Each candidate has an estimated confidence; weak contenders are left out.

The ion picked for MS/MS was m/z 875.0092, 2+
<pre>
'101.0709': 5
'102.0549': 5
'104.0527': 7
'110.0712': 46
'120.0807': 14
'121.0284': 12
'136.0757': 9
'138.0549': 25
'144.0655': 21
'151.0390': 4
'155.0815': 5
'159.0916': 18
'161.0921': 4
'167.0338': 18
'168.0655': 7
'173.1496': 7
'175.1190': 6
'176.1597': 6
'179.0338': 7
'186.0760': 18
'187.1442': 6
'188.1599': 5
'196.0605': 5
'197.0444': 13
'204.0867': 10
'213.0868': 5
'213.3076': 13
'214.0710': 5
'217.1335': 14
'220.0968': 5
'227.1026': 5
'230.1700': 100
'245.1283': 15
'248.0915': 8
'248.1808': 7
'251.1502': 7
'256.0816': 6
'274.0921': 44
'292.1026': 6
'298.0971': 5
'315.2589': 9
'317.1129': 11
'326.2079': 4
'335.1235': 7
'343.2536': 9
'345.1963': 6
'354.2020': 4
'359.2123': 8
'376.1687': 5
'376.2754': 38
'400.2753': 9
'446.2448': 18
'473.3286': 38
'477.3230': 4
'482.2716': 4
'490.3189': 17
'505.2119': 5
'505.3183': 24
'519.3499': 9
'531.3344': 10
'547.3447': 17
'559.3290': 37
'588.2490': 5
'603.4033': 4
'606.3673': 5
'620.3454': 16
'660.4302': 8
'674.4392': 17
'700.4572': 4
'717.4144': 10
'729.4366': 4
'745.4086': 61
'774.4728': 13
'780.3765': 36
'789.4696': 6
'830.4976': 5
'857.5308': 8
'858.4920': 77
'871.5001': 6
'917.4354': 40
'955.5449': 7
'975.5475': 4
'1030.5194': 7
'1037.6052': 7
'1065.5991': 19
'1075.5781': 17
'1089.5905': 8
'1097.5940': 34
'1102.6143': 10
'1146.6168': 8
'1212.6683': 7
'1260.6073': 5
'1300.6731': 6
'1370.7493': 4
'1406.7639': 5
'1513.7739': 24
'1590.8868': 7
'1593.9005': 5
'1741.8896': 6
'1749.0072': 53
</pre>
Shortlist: {"[+229.1629]-LGFINWDAINK[+229.1629]": "99%"}
Modifications: a TMT 6/10/11-plex tag on the N-terminus and a TMT 6/10/11-plex tag on K11; Molecular formula: C77[13C]8H131N17[15N]2O20; Monoisotopic mass: 1748.0027 Da; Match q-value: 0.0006; Source protein: Dermokine (DMKN, Q6E0U4); Position in protein: 368-378; Residues the ladder does not order: none
Fragment ions: 230.1700 tag ion; 1749.0072 prec; 376.2754 y1; 159.0916 immonium W; 547.3447 b3; 1075.5781 b7; 674.4392 y4; 490.3189 y2; 120.0807 immonium F; 774.4728 b5; 315.2589 a1; 400.2753 b2; 519.3499 a3; 343.2536 b1; 660.4302 b4; 1089.5905 y7; 1146.6168 b8; 789.4696 y5; 1406.7639 y10; 603.4033 y3; 975.5475 y6

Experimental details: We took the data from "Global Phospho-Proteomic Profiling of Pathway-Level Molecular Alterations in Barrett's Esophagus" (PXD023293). organism=Homo sapiens. Sample conditions: material: esophageal biopsy; multiplexed: Barrett's esophagus, paired adjacent normal and non-Barrett's control biopsies. Proteolysis was carried out with trypsin. Data were collected on Q Exactive HF-X. The peak lists were processed by MaxQuant, which moves fragments of known charge to their 1+ m/z.